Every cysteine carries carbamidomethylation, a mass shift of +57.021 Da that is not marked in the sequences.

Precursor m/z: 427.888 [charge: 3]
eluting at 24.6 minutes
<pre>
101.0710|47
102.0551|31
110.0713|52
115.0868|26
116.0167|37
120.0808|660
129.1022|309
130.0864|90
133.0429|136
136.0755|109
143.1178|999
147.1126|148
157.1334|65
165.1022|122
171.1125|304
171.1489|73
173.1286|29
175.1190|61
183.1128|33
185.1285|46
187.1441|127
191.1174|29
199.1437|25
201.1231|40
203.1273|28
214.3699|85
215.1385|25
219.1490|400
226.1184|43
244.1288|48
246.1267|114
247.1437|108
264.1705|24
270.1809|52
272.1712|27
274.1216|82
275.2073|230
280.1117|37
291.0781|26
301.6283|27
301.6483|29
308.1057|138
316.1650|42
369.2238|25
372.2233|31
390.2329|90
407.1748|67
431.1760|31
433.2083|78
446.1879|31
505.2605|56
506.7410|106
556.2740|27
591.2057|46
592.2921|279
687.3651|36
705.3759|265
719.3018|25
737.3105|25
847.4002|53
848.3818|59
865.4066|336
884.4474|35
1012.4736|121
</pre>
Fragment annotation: 147.1126 (y(1) +K), 275.2073 (y(2) +K), 390.2329 (y(3) +D), 505.2605 (y(4) +D), 592.2921 (y(5) +S), 705.3759 (y(6) +L), 865.4066 (y(7) +C), 433.2083 (y(7)++), 1012.4736 (y(8) +F), 506.7410 (y(8)++), 556.2740 (y(9)++ +V), 171.1125 (b(2) +AV), 270.1809 (b(3) +V), 129.1022 (y(1)-H2O), 130.0864 (y(1)-NH3), 372.2233 (y(3)-H2O), 244.1288 (y(4)-H2O++), 687.3651 (y(6)-H2O), 847.4002 (y(7)-H2O), 848.3818 (y(7)-NH3), 143.1178 (a(2)), 171.1489 (int VV-CO), 173.1286 (int LS-CO), 183.1128 (int LS-H2O), 199.1437 (int VV), 201.1231 (int LS), 219.1490 (int VF-CO), 246.1267 (int CL-CO), 247.1437 (int VF), 274.1216 (int CL), 280.1117 (int FC-CO), 308.1057 (int FC), 407.1748 (int VFC), 431.1760 (int LSDD), 446.1879 (int SDDK), 120.0808 (F immonium), 133.0429 (C(cam) immonium)
Candidates, best first:
- AVVFCLSDDKK: 99%
Formula: C56H92N14O18S
Calculated monoisotopic mass: 1280.6435 Da
Cleavages seen: 9 of 10
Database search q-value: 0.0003
Observed mass: 1280.642 Da

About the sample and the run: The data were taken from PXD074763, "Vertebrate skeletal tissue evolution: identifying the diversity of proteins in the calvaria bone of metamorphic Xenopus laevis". Organism(s): Xenopus laevis. Experimental condition: material: calvaria bone (frontoparietal); time: stage NF60 (metamorphic tadpole). The digestion used trypsin. Instrument: Q Exactive HF-X (fragmentation by HCD).